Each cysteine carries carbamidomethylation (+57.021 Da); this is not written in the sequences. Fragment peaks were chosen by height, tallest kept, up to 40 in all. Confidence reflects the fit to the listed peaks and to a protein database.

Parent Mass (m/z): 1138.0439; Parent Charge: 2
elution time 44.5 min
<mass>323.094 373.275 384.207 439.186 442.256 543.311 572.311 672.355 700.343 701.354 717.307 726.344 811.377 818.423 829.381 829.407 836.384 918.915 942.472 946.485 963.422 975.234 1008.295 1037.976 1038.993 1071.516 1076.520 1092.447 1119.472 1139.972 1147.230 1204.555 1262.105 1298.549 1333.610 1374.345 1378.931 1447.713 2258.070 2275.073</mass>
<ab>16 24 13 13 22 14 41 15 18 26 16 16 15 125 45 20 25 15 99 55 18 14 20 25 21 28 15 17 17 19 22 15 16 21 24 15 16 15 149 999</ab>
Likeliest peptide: LSQLEEELEEEQNN(deam)SELLK
Match probability: 45%
Not ruled out: LSQLEEELEEEQN(deam)NSELLK 40%
Positional isomers that this scan does not fully resolve.
Protein match: Myosin-14 (Myh14, Q6URW6); Position in protein: 1759-1777; Protein's organism: Mus musculus; Neutral mass: 2274.073 Da
Marked peaks (best match): 373.275 y3, 442.256 b4, 672.355 a6, 700.343 b6, 811.377 b7-H2O, 818.423 y7, 829.381 b7, 942.472 b8, 946.485 y8, 1037.976 y17^2+, 1071.516 b9, 1204.555 y10, 1333.610 y11, 2275.073 parent

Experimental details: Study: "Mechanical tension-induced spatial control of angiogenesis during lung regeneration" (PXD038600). Organism(s): Mus musculus. The study asks how altered mechanical forces after unilateral pneumonectomy spatially control blood vessel formation during mouse lung regrowth. Extracellular matrix was isolated from proximal and peripheral lung regions of sham-operated and pneumonectomy-treated mice (three each) and profiled by proteomics. Recorded for this sample: strain: C57BL/6; material: lung; extract: extracellular matrix. Digested with trypsin. Instrument = Q Exactive HF.